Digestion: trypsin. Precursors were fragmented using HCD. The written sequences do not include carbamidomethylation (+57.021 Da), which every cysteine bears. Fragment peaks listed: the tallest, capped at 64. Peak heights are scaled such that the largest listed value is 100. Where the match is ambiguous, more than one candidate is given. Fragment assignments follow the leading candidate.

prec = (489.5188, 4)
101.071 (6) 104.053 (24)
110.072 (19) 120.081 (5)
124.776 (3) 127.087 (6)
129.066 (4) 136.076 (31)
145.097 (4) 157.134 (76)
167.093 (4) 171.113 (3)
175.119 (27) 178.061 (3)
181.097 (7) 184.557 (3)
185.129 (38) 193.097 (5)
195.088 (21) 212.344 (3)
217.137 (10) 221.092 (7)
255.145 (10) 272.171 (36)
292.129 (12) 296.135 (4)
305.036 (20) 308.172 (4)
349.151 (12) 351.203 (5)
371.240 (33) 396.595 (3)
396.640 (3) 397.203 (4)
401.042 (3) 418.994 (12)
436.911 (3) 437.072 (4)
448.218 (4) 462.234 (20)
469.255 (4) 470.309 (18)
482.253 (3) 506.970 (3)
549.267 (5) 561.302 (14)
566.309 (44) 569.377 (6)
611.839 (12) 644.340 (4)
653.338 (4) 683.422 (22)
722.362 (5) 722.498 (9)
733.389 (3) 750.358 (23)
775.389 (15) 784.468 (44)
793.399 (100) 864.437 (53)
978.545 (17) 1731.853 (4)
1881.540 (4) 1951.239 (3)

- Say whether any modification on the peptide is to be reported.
  Negative.

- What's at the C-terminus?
  That is arginine (R).

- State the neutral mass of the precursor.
  Take the m/z, subtract 1.00728, multiply what remains by 4, and you get 1954.046 Da.

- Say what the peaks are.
  175.119 is y1, 272.171 is y2, 371.240 is y3, 470.309 is y4, 569.377 is y5, 683.422 is y6, 784.468 is y7, 978.545 is y9, 611.839 is y11++, 171.113 is b2, 462.234 is b4, 561.302 is b5, 733.389 is b7, 255.145 is y2-NH3, 644.340 is b6-H2O, 167.093 is internal-GH-CO, 193.097 is internal-GY-CO, 195.088 is internal-GH, 221.092 is internal-GY, 292.129 is internal-YQ, 296.135 is internal-GHT, 308.172 is internal-IGH, 349.151 is internal-GYQ, 448.218 is internal-GYQV, 101.071 is Q immonium, 104.053 is M immonium, 110.072 is H immonium, 136.076 is Y immonium

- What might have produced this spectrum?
  1. IGYQVTAMIGHTNVVVPR - 99%

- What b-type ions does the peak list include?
  b2, b4, b5 and b7.

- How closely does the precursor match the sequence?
  Error +0.1 ppm vs. calculated m/z 489.5187.

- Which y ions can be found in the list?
  y1, y2, y3, y4, y5, y6, y7, y9 and y11.

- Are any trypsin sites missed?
  It has none.